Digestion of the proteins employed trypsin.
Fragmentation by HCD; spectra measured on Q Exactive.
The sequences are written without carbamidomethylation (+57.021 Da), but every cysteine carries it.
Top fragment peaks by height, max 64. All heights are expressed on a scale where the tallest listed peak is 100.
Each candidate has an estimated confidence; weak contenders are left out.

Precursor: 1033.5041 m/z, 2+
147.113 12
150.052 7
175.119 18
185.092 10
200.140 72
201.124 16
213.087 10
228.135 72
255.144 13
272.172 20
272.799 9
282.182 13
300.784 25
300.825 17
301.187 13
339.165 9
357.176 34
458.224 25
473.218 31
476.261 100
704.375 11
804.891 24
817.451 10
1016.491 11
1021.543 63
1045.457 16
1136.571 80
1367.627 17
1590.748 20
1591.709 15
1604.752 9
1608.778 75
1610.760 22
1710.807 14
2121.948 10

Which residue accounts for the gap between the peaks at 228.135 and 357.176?
Gap 129.041: glutamate (E), residue mass 129.043.

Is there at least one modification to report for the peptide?
Yes. Modification list: deamidation on N9.

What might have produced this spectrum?
1. NLETPSCKN(deam)GFLLDGFPR (almost certain)

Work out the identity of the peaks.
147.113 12 none
150.052 7 none
175.119 18 y1
185.092 10 PS internal
200.140 72 a2
201.124 16 none
213.087 10 none
228.135 72 b2
255.144 13 y2-NH3
272.172 20 y2
272.799 9 none
282.182 13 none
300.784 25 none
300.825 17 none
301.187 13 none
339.165 9 b3-H2O
357.176 34 b3
458.224 25 b4
473.218 31 PSCK internal
476.261 100 y4
704.375 11 y6
804.891 24 y14^2
817.451 10 y7
1016.491 11 none
1021.543 63 y9
1045.457 16 b9
1136.571 80 y10
1367.627 17 none
1590.748 20 b14
1591.709 15 none
1604.752 9 none
1608.778 75 y14
1610.760 22 none
1710.807 14 none
2121.948 10 none

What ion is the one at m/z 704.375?
What appears at m/z 704.375 is y6, namely the last 6 residues (LDGFPR), charge 1+.

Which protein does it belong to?
Adenylate kinase 2, mitochondrial (Ak2, P29410), residues 86 to 103.

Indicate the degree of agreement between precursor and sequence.
The error is -0.1 ppm, given a calculated m/z of 1033.5042.